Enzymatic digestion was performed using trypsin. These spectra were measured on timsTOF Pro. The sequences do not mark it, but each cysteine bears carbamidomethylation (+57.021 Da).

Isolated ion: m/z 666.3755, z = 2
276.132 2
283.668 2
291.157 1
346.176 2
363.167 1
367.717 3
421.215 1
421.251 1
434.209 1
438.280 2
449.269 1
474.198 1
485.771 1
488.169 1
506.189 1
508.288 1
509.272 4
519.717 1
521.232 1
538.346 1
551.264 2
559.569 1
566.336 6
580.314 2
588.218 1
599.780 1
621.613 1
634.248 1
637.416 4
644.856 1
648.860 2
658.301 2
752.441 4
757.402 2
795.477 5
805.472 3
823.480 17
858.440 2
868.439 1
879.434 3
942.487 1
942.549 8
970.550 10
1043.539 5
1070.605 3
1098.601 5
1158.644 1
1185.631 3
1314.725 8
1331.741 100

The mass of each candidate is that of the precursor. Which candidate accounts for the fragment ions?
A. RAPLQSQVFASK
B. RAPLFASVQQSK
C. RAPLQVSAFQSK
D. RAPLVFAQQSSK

Option C. Totals of matched b and y ions: 4 for A, 5 for B, 10 for C and 3 for D.

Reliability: 99%
Annotation:
363.167  internal FQS
367.717  b7-H2O++
421.251  b4-NH3
438.280  b4
485.771  b9++
509.272  y4
538.346  a5
566.336  b5
580.314  y5
752.441  b7
795.477  a8
805.472  b8-H2O
823.480  b8
942.549  a9
970.550  b9
1070.605  a10
1098.601  b10
1185.631  b11
1331.741  prec